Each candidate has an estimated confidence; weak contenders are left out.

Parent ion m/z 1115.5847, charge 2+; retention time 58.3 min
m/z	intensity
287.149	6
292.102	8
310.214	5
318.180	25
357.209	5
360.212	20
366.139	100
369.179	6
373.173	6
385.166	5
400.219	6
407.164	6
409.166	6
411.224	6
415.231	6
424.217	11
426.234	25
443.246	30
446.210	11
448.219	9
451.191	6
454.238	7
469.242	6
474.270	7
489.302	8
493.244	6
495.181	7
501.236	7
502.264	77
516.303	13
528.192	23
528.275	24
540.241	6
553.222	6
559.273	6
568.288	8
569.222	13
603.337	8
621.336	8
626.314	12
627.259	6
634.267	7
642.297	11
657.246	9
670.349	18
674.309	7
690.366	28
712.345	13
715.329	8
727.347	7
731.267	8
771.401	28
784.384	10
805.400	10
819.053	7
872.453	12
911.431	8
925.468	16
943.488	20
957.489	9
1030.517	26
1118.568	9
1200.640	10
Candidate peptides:
* FVAPSPATTASPAKVDSSGVIDL	very high
Molecular formula: C99H160N24O34; Monoisotopic mass: 2229.1529 Da; Precursor mass error: +0.9 ppm; Explained intensity: 38%; Bonds covered: 13 of 22; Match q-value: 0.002; From protein: Clathrin coat assembly protein AP180 (Cadr_000009975, A0A5N4DX53); Location: 382-404; Neutral mass: 2229.155 Da; Stretches of unproven order: F1-A3, P6-A7, P12-V15, G19-V20, I21-L23
Peaks accounted for: 502.264 b5+, 771.401 b8+, 690.366 y7+, 1030.517 b11+, 318.180 b3+, 360.212 y3+, 943.488 b10+, 670.349 b7+, 925.468 b10-H2O+, 516.303 y5+, 872.453 b9+, 805.400 y8+, 1200.640 y12+, 603.337 y6+, 474.270 a5+, 415.231 b4+

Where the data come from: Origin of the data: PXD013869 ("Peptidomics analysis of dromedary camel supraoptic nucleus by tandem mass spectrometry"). Organism of origin: Camelus dromedarius. The sample: run type: fraction series; material: supraoptic nucleus; setting: winter; extract: aqueous 2,5-dihydroxybenzoic acid extract, C18 HPLC fraction. The workflow contained no protease digestion step. Data were collected on impact HD.